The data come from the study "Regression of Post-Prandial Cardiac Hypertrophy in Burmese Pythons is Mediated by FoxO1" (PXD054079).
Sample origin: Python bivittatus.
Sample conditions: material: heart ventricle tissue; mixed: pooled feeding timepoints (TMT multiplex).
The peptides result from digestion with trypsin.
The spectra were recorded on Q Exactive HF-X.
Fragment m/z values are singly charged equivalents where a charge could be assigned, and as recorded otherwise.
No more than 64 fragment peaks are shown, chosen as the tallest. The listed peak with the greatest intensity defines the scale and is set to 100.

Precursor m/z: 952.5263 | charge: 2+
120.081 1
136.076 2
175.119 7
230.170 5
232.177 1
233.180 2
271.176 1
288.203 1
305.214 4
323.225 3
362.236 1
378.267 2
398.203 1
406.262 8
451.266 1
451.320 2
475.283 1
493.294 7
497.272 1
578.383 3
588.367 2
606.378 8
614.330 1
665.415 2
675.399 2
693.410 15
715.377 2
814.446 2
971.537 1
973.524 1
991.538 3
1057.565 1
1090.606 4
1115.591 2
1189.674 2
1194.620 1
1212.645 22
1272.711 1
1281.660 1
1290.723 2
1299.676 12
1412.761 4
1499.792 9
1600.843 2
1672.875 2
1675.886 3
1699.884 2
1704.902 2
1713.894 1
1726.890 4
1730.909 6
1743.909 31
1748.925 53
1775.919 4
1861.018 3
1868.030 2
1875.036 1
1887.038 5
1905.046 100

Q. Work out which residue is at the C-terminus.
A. Arginine [R].

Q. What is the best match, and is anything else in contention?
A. [TMTpro]-TSLSPGSGVVTYYLR [very high, 99%]

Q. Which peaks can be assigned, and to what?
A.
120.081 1 ?
136.076 2 immonium Y
175.119 7 y1+
230.170 5 ?
232.177 1 ?
233.180 2 ?
271.176 1 y2-NH3+
288.203 1 y2+
305.214 4 tag ion
323.225 3 ?
362.236 1 ?
378.267 2 a1+
398.203 1 int(PGSGV)
406.262 8 b1+
451.266 1 y3+
451.320 2 ?
475.283 1 b2-H2O+
493.294 7 b2+
497.272 1 int(PGSGVV)
578.383 3 a3+
588.367 2 b3-H2O+
606.378 8 b3+
614.330 1 y4+
665.415 2 a4+
675.399 2 b4-H2O+
693.410 15 b4+
715.377 2 y5+
814.446 2 y6+
971.537 1 ?
973.524 1 b8-H2O+
991.538 3 b8+
1057.565 1 y9+
1090.606 4 b9+
1115.591 2 ?
1189.674 2 b10+
1194.620 1 y11-NH3+
1212.645 22 ?
1272.711 1 b11-H2O+
1281.660 1 ?
1290.723 2 b11+
1299.676 12 ?
1412.761 4 ?
1499.792 9 ?
1600.843 2 ?
1672.875 2 ?
1675.886 3 ?
1699.884 2 ?
1704.902 2 ?
1713.894 1 ?
1726.890 4 ?
1730.909 6 ?
1743.909 31 ?
1748.925 53 ?
1775.919 4 ?
1861.018 3 ?
1868.030 2 ?
1875.036 1 ?
1887.038 5 ?
1905.046 100 ?

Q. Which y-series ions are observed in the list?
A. y1, y2, y3, y4, y5, y6 and y9.

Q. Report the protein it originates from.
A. Cytoplasmic aconitate hydratase (LOC103055484, A0A9F5J0C0), residues 469 to 483.

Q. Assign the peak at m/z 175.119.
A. Assignment for m/z 175.119: y1+, i.e. the last residue (R), charge 1+.